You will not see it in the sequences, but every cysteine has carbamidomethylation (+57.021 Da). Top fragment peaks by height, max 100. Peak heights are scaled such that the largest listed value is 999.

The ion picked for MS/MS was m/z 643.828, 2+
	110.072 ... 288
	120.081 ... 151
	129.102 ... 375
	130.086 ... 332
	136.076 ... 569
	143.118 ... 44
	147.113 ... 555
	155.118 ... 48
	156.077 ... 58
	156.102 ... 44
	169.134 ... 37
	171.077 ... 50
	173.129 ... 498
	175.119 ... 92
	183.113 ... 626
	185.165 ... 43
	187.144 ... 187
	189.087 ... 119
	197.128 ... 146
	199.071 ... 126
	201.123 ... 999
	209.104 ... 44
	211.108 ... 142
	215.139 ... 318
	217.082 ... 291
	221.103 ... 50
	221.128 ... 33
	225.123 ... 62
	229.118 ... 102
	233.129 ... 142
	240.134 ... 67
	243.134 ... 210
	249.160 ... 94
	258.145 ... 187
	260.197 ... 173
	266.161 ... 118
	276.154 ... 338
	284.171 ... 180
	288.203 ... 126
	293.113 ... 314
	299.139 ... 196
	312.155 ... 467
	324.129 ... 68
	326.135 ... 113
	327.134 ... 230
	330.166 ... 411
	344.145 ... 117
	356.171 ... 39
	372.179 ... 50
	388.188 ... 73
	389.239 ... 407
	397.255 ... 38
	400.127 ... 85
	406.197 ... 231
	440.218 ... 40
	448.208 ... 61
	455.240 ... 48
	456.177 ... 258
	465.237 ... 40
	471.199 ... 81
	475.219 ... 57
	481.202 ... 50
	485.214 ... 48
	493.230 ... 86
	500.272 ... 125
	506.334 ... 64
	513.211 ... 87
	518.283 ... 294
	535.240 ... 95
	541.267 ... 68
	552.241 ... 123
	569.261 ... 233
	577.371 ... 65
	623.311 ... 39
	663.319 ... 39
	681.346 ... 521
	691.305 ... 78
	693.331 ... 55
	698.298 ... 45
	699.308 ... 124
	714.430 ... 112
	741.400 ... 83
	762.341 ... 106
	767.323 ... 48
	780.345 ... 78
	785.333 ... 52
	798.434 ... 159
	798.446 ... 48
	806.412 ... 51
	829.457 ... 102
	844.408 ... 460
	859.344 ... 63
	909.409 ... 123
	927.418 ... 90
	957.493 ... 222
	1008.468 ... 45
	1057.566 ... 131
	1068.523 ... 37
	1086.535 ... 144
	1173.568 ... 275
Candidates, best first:
1) ISELYYELEK, almost certain
Molecular formula: C60H91N11O20 | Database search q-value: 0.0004 | Precursor neutral mass: 1285.641 Da | Stretches of unproven order: none
Assignments: 147.113 y1, 276.154 y2, 389.239 y3, 518.283 y4, 681.346 y5, 844.408 y6, 957.493 y7, 1086.535 y8, 1173.568 y9, 201.123 b2, 330.166 b3, 129.102 y1-H2O, 130.086 y1-NH3, 258.145 y2-H2O, 500.272 y4-H2O, 1068.523 y8-H2O, 183.113 b2-H2O, 312.155 b3-H2O, 173.129 a2, 189.087 internal SE-CO, 199.071 internal SE-H2O, 215.139 internal EL-CO, 217.082 internal SE, 225.123 internal EL-H2O, 243.134 internal EL, 293.113 internal YE, 299.139 internal YY-CO, 327.134 internal YY, 372.179 internal ELE, 388.188 internal ELY-H2O, 406.197 internal ELY, 440.218 internal LYY, 456.177 internal YYE, 493.230 internal SELY, 535.240 internal YELE, 569.261 internal ELYY, 136.076 Imm-Y

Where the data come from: The study covers Spodoptera frugiperda and Trichoplusia ni. The sample: strain: Sf21; material: cells; extract: tryptic peptides, high pH reversed-phase prefractionated; method: MaxQuant Andromeda peak list, HCD FTMS. Proteins were digested with trypsin. Note that fragments of known charge are reported as if singly charged.